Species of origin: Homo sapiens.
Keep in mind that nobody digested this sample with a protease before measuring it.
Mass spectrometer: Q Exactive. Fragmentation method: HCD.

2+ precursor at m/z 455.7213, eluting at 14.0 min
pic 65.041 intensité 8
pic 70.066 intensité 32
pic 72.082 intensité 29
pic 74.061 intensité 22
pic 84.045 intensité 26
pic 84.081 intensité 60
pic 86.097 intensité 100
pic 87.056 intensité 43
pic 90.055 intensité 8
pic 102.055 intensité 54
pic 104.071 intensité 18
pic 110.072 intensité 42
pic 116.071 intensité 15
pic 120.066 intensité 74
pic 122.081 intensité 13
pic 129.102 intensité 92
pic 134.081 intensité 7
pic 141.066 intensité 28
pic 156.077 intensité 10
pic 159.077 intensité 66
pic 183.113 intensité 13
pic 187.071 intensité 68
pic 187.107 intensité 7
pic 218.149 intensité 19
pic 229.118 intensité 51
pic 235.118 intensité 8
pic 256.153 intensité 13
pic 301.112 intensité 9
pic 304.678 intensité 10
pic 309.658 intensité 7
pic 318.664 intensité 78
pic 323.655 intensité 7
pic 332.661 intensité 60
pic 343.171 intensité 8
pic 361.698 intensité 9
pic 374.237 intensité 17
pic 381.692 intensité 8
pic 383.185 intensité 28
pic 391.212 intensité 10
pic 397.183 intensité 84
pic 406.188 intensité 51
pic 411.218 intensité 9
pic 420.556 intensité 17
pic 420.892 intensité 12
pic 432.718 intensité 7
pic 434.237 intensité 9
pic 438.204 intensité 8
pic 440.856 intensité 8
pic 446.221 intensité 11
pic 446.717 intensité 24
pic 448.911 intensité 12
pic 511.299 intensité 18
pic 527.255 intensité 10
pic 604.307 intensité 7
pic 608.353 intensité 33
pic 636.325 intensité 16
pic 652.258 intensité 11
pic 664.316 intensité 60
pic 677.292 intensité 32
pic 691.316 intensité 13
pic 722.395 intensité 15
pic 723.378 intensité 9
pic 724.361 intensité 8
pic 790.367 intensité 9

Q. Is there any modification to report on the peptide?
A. No, none.

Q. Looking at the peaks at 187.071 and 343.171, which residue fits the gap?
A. It works out to 156.100, which fits arginine (R) (residue mass 156.101).

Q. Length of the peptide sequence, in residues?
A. 8 residues long.

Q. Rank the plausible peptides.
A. GERPSHEV
Confidence: 95%
Competing matches: -

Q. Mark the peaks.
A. {"b2+ +GE": 187.07, "b3+ +R": 343.17, "b5+ +PS": 527.26, "b6+ +H": 664.32, "b6++": 332.66, "b7++ +E": 397.18, "y2-H2O+": 229.12, "b6-H2O++": 323.66, "a2+": 159.08, "p-H2O++": 446.72, "immonium P": 70.07, "immonium V": 72.08, "immonium E-H2O": 84.05, "immonium E": 102.06, "immonium H": 110.07}